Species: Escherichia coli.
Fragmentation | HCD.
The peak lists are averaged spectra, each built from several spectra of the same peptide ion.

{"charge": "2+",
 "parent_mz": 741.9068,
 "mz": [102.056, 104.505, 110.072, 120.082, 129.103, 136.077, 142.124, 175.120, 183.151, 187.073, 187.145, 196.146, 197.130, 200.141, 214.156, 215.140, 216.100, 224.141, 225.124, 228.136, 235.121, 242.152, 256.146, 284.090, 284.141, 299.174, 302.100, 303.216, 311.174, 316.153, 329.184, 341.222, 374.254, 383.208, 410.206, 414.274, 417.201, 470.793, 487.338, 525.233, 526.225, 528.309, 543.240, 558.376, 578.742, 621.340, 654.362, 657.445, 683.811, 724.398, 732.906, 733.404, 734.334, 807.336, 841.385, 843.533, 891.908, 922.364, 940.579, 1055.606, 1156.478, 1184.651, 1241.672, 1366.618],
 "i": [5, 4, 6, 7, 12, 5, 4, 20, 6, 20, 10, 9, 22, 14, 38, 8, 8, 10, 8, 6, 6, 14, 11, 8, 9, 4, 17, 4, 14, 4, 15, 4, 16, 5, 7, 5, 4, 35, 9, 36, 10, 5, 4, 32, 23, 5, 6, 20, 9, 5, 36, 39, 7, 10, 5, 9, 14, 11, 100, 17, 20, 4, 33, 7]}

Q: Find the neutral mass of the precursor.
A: 1481.799 Da [(m/z − 1.00728) × 2].

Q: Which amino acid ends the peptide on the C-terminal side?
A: Arginine (R)

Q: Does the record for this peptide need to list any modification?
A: Modifications to report: none.

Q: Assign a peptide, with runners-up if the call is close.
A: QLGEDPWVAIAKR, 0.99

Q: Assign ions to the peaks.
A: 102.056: Imm-E, 175.120: y1, 187.073: internal GE, 200.141: internal AK, 214.156: a2, 224.141: b2-H2O, 225.124: b2-NH3, 242.152: b2, 256.146: internal PW-CO, 284.090: internal GED-H2O, 284.141: internal PW, 299.174: b3, 302.100: internal GED, 303.216: y2, 374.254: y3, 383.208: internal PWV, 410.206: b4-H2O, 470.793: y8 2+, 487.338: y4, 525.233: b5-H2O, 528.309: y9 2+, 543.240: b5, 558.376: y5, 621.340: y11 2+, 657.445: y6, 732.906: parent-H2O 2+, 733.404: parent-NH3 2+, 843.533: y7, 940.579: y8, 1055.606: y9, 1184.651: y10, 1241.672: y11

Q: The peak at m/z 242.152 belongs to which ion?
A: The ion at m/z 242.152 is b2, corresponding to the first 2 residues (QL), charge 1+.

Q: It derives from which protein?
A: Small ribosomal subunit protein bS1 (rpsA, P0AG67), residues 261 to 273.